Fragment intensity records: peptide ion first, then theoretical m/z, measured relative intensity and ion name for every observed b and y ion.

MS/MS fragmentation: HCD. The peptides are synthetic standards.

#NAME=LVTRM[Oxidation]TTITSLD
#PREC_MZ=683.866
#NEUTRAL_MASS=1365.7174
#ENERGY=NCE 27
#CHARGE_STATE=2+
mz & Abundance & Ion \\
134.045 & 43 & y1 \\
213.160 & 188 & b2 \\
247.129 & 999 & y2 \\
314.207 & 29 & b3 \\
334.161 & 290 & y3 \\
410.223 & 188 & b7(2+) \\
435.209 & 478 & y4 \\
466.765 & 304 & b8(2+) \\
470.309 & 43 & b4 \\
517.289 & 434 & b9(2+) \\
548.293 & 58 & y5 \\
560.805 & 246 & b10(2+) \\
617.344 & 87 & b5 \\
649.340 & 14 & y6 \\
718.392 & 101 & b6 \\
819.439 & 348 & b7 \\
932.523 & 912 & b8 \\
1033.571 & 550 & b9 \\
1120.603 & 622 & b10 \\
1154.572 & 101 & y10 \\

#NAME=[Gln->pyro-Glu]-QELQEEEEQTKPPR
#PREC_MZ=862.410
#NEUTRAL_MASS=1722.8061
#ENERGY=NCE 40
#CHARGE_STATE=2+
mz & Abundance & Ion \\
175.119 & 310 & y1 \\
241.082 & 240 & b2 \\
272.172 & 130 & y2 \\
354.166 & 260 & b3 \\
369.224 & 999 & y3 \\
482.225 & 90 & b4 \\
497.319 & 140 & y4 \\
598.367 & 130 & y5 \\
611.267 & 70 & b5 \\
726.426 & 120 & y6 \\
740.310 & 10 & b6 \\
855.468 & 130 & y7 \\
984.511 & 130 & y8 \\
1113.553 & 140 & y9 \\
1242.596 & 150 & y10 \\
1370.655 & 30 & y11 \\

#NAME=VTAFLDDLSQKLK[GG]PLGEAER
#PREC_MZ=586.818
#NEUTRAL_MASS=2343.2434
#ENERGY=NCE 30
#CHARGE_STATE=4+
mz & Abundance & Ion \\
175.119 & 50 & y1 \\
201.123 & 370 & b2 \\
272.160 & 30 & b3 \\
375.199 & 50 & y3 \\
386.203 & 250 & y7(2+) \\
419.229 & 30 & b4 \\
504.241 & 40 & y4 \\
507.272 & 100 & y8(2+) \\
528.302 & 10 & y13(3+) \\
561.263 & 340 & y5 \\
563.814 & 40 & y9(2+) \\
604.987 & 30 & y15(3+) \\
627.862 & 90 & y10(2+) \\
642.681 & 70 & y16(3+) \\
647.340 & 20 & b6 \\
674.347 & 80 & y6 \\
691.704 & 90 & y17(3+) \\
691.891 & 50 & y11(2+) \\
715.383 & 50 & y18(3+) \\
735.407 & 450 & y12(2+) \\
762.367 & 30 & b7 \\
771.400 & 999 & y7 \\
787.433 & 20 & b13(2+) \\
791.949 & 180 & y13(2+) \\
849.463 & 260 & y14(2+) \\
906.976 & 739 & y15(2+) \\
963.518 & 509 & y16(2+) \\
1013.537 & 70 & y8 \\
1037.052 & 130 & y17(2+) \\
1126.621 & 50 & y9 \\

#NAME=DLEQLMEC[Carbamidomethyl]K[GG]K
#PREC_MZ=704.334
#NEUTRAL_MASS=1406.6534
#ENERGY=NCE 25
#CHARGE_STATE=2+
mz & Abundance & Ion \\
147.113 & 200 & y1 \\
229.118 & 330 & b2 \\
358.161 & 230 & b3 \\
389.251 & 80 & y2 \\
486.219 & 300 & b4 \\
525.757 & 100 & y7(2+) \\
549.281 & 260 & y3 \\
590.278 & 420 & y8(2+) \\
599.304 & 370 & b5 \\
646.820 & 120 & y9(2+) \\
678.324 & 509 & y4 \\
730.344 & 90 & b6 \\
809.364 & 999 & y5 \\
859.387 & 80 & b7 \\
922.448 & 679 & y6 \\
1050.507 & 370 & y7 \\
1179.550 & 200 & y8 \\
1261.555 & 100 & b9 \\